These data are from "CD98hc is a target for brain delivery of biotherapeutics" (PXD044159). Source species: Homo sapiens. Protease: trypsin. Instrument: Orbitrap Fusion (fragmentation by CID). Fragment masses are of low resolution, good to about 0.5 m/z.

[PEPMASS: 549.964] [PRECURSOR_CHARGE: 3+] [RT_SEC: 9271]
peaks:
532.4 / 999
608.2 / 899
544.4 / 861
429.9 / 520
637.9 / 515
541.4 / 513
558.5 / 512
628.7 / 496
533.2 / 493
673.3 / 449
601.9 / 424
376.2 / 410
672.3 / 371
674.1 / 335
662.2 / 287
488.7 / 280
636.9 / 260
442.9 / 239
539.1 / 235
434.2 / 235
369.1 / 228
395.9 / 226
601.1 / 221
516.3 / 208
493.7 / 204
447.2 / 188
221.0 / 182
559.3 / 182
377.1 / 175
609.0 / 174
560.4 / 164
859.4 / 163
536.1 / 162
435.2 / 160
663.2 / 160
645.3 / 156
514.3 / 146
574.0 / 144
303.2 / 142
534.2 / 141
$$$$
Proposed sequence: [TMT6plex]-VTEIWQEVMQR (99%)
Elemental formula: C70[13C]4H119N18[15N]O21S
Theoretical neutral mass: 1646.8653 Da
Neutral mass: 1646.870 Da
Order taken from the database: V1-I4, Q10-R11
Peak assignments: 303.2 is y2 +QR, 434.2 is y3 +M, 533.2 is y4 +V, 662.2 is y5 +E, 395.9 is y6^2 +Q, 488.7 is y7^2 +W, 672.3 is b4, 429.9 is b5^2 +W, 493.7 is b6^2 +Q, 558.5 is b7^2 +E, 608.2 is b8^2 +V, 673.3 is b9^2 +M, 534.2 is y4 iso1, 663.2 is y5 iso1